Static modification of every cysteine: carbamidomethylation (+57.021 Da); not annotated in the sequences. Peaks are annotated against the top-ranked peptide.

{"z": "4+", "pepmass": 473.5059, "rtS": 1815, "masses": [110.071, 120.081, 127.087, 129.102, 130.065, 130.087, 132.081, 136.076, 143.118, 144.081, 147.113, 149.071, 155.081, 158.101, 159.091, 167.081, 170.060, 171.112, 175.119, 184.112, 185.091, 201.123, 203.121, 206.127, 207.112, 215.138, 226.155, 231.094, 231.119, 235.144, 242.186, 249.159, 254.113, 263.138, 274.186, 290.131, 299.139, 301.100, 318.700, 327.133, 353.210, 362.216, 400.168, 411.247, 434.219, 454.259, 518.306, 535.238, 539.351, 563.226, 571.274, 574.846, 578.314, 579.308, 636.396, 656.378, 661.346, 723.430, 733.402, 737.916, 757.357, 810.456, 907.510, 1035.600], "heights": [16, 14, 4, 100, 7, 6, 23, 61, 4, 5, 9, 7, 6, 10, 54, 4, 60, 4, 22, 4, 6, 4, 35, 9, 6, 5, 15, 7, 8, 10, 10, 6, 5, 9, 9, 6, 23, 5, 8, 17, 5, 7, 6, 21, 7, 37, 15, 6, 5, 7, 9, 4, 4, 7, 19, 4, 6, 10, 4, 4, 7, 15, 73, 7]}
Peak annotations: immonium H at 110.07; immonium Y at 136.08; immonium W at 159.09; PS-H2O internal at 167.08; y1 at 175.12; PS internal at 185.09; y3^2+ at 206.13; KP internal at 226.16; VY-CO internal at 235.14; LK internal at 242.19; VY internal at 263.14; y2 at 274.19; a2 at 290.13; YY-CO internal at 299.14; y5^2+ at 318.70; YY internal at 327.13; y6-H2O^2+ at 353.21; y6^2+ at 362.22; y3 at 411.25; y8^2+ at 454.26; y9^2+ at 518.31; y10^2+ at 574.85; y5 at 636.40; y11^2+ at 656.38; y6 at 723.43; y12^2+ at 737.92; y7 at 810.46; y8 at 907.51; y9 at 1035.60
Proposed sequence: WMVYYLKPSSPKHVR [very strong, 99%]
Calculated mass: 1889.9974 Da
Intensity explained: 55%
Precursor neutral mass: 1889.994 Da
Order taken from the database: W1-V3, P11-K12

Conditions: Sample details: run type: standard. Peptides were fragmented with HCD. The peptides are synthetic standards.